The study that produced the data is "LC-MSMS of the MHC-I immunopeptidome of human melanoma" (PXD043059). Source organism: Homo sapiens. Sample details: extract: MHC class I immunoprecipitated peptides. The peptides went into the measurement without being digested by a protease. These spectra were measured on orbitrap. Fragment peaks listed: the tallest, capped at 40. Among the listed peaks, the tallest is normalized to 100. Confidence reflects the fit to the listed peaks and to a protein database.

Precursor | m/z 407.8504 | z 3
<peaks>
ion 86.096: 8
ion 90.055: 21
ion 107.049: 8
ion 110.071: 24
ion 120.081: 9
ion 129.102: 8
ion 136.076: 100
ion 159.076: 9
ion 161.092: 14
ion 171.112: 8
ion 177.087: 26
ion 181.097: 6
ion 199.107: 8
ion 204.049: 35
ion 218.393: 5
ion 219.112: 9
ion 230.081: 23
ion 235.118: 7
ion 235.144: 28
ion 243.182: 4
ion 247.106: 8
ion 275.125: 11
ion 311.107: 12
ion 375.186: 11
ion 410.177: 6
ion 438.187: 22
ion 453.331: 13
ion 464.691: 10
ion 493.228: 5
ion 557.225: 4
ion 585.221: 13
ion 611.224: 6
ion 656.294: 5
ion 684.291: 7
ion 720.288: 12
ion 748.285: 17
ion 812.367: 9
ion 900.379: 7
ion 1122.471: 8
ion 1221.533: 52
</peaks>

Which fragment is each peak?
y1 at 90.055, imm(H) at 110.071, imm(Y) at 136.076, y2-H2O at 159.076, int PT-CO at 171.112, y2 at 177.087, int PT-H2O at 181.097, int PT at 199.107, int HP at 235.118, a2 at 235.144, int HH at 275.125, int YM(ox) at 311.107, y4 at 375.186, b3 at 410.177, int YHH at 438.187, int M(ox)YHH at 585.221, y7 at 812.367, y9 at 1122.471, parent at 1221.533

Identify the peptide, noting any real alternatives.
{"VYM(ox)YHHPTSA": "99%"}

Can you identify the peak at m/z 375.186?
Ion y4 is the peak at m/z 375.186: the last 4 residues (PTSA), charge 1+.

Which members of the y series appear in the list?
y1, y2, y4, y7 and y9.

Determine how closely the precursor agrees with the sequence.
The mass error is +0.8 ppm, as the calculated m/z is 407.8501.